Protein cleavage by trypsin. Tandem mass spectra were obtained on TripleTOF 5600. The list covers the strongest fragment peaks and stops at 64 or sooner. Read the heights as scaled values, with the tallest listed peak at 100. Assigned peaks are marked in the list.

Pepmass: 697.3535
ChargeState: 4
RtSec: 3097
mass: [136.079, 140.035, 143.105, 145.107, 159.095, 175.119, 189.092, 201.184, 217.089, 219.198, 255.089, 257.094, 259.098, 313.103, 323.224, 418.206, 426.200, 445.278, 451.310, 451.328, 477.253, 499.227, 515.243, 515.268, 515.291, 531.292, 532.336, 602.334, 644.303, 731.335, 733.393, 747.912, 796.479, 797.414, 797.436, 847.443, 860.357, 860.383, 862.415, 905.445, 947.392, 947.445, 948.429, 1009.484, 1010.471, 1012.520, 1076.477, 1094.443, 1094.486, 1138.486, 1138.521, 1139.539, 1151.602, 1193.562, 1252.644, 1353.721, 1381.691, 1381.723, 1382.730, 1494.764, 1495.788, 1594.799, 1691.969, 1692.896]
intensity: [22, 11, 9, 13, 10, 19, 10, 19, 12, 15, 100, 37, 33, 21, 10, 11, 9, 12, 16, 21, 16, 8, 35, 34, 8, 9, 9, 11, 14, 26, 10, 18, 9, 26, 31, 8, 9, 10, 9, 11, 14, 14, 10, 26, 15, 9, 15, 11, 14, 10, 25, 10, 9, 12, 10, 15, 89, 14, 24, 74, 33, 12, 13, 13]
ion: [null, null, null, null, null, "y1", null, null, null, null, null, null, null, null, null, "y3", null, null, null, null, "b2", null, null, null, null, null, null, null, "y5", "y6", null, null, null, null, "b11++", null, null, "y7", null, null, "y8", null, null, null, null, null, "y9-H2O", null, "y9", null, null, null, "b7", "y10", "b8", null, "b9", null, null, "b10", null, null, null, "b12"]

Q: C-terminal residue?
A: R (arginine).

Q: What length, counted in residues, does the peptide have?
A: It contains 21 residues.

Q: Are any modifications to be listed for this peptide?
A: Yes - an iTRAQ 8-plex tag on the N-terminus.

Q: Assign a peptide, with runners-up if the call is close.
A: (itraq8)-GDFRELETEIVVFSESEPENR - 0.99

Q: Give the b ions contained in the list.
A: b2, b7, b8, b9, b10, b11 and b12.